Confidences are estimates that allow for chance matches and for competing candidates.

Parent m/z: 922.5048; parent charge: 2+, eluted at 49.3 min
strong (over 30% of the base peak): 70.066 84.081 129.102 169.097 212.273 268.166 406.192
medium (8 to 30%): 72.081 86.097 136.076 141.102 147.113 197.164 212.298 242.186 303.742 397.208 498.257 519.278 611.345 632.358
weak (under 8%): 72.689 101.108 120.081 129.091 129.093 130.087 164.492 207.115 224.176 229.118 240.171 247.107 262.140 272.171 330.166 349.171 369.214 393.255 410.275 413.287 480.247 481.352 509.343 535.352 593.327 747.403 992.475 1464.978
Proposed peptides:
1) KLPAVETLGSTDIIGSDK	99%
Modifications: none
Calculated mass: 1842.9939 Da
Explained intensity: 65%
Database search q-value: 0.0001
From protein: P-type Ca(2+) transporter (pacL, A0A3F3H4F5)
Position in protein: 313-330
Order not fixed by the main ion series: K1-L2, P3-A4, E6-L8, G9-D12
What each peak is:
y(1)	147.11
y(2)	262.14
y(3)	349.17
y(4)	406.19
y(5)	519.28
y(6)	632.36
y(10)	992.48
b(2)	242.19
b(4)	410.28
b(5)	509.34
y(1)-H2O	129.10
y(1)-NH3	130.09
b(2)-H2O	224.18
b(4)-NH3	393.26
a(1)	101.11
int. PAV	268.17
int. VET	330.17
int. PAVE	397.21
int. PAVET	498.26
imm P	70.07
imm V	72.08
imm K-NH3	84.08
imm L/I	86.10

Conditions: The sample under study is from Fructobacillus tropaeoli. The sample: strain: CRL 2034; material: cell-free extract; medium: MRSf; time: 24 h growth; extract: size-exclusion chromatography selenium peak fraction, trypsin digest. The proteins had been digested by trypsin. Instrument: Q Exactive HF, HCD.